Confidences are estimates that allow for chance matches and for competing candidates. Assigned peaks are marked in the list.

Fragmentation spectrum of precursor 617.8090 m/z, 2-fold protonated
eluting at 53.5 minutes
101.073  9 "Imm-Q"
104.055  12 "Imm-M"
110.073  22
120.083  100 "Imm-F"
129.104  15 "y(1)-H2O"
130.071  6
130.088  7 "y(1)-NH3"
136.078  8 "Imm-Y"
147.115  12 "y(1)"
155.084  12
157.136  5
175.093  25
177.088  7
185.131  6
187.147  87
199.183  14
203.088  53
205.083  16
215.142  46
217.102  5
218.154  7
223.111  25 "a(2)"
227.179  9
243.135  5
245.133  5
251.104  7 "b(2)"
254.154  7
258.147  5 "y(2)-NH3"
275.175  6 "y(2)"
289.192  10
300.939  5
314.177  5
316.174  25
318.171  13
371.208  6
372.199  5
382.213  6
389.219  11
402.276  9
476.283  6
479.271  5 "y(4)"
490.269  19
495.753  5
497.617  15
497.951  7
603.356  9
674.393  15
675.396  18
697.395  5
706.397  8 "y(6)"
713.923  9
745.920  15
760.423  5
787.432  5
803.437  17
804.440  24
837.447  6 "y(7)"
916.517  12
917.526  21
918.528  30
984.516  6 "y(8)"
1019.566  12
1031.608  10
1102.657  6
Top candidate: SYFMNIGFQK, probability 99%
Formula: C58H83N13O15S
Theoretical neutral mass: 1233.5852 Da
Matched intensity: 25%
Bond coverage: 6 of 9

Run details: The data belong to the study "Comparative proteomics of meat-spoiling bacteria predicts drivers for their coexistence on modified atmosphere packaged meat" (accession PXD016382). Experimental condition: material: bacterial cells; medium: meat simulation medium; time: exponential growth phase. Peptides were generated by digestion with trypsin. MS/MS on Q Exactive HF-X, fragmentation by HCD.